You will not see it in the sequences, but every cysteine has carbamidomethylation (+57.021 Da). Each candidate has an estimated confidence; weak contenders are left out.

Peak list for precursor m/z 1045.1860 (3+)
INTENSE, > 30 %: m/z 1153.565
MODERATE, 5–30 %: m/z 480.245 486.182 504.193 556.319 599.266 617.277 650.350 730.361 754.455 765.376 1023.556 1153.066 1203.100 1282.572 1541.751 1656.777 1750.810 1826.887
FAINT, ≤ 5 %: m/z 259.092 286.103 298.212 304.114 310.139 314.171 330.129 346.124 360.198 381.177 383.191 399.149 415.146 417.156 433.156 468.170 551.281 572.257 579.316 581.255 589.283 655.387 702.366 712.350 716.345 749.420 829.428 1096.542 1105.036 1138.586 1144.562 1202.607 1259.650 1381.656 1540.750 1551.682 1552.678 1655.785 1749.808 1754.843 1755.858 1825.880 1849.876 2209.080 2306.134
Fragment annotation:
259.09,internal-EE
286.10,b3-H2O
298.21,internal-ALI
304.11,b3
310.14,internal-PPD
314.17,internal-EAL
330.13,internal-EEA
346.12,internal-SEE
360.20,y3
381.18,internal-PPDA
383.19,internal-PDAV
415.15,b4-H2O
433.16,b4
480.25,internal-PPDAV
486.18,b5-H2O
504.19,b5
551.28,internal-PPDAVA
556.32,y5
589.28,a6
599.27,b6-H2O
617.28,b6
655.39,y6
702.37,a7
712.35,b7-H2O
730.36,b7
754.46,y7
829.43,b8
1023.56,y10
1138.59,y11
1153.07,y21²⁺
1202.61,y22²⁺
1540.75,y13
1541.75,y13 isotope
1655.79,y14
1656.78,y14 isotope
1754.84,y15
1755.86,y15 isotope
1825.88,y16
1826.89,y16 isotope
Matches:
* SSEEALIVPPDAVAVDCK[GG]DPGDVVPVGQR: high, 99%
Chemical formula: C133H217N37O48S
Monoisotopic mass: 3132.5397 Da
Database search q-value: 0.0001
Observed mass: 3132.536 Da
Order taken from the database: S1-E3, P9-V13, C17-K18, P20-D22, P25-V26, G27-R29

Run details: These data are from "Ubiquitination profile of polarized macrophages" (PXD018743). Species sampled: Mus musculus. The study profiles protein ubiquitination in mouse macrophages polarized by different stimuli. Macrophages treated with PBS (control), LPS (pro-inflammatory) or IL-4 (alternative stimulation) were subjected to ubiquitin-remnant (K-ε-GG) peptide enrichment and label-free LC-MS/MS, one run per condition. Sample conditions: material: macrophages; treatment: interleukin-4; extract: K-ε-GG ubiquitin remnant peptide enrichment. The protease used was trypsin. Which instrument and fragmentation? Q Exactive and HCD.